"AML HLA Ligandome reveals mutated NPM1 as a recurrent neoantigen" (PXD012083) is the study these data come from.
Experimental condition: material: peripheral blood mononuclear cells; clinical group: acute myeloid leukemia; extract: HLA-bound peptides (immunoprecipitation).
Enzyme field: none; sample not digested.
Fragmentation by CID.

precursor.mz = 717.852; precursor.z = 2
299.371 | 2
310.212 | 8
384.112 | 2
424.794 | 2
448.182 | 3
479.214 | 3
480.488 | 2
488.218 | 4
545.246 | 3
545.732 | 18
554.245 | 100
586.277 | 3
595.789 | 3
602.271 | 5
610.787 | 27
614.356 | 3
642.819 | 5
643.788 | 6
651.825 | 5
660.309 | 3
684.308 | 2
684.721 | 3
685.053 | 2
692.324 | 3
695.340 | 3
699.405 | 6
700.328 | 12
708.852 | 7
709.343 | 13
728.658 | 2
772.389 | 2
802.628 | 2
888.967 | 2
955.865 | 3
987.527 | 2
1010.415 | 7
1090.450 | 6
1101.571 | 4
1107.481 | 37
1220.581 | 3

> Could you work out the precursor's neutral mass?
That works out to 1433.689 Da: (m/z − 1.00728) × 2.

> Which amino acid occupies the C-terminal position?
N = asparagine.

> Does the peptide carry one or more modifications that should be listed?
No, none.

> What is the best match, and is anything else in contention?
LTLPPNDHVNSNN, probability 99%

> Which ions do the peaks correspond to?
310.212 [b3-H2O], 448.182 [y4], 545.732 [y10-NH3++], 554.245 [y10++], 602.271 [y11-NH3++], 610.787 [y11++], 642.819 [b12-H2O++], 651.825 [b12++], 660.309 [internal PPNDHV], 684.308 [y6], 708.852 [precursor-H2O++], 709.343 [precursor-NH3++], 987.527 [b9], 1090.450 [y10-NH3], 1101.571 [b10], 1107.481 [y10]

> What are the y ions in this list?
y4, y6, y10 and y11.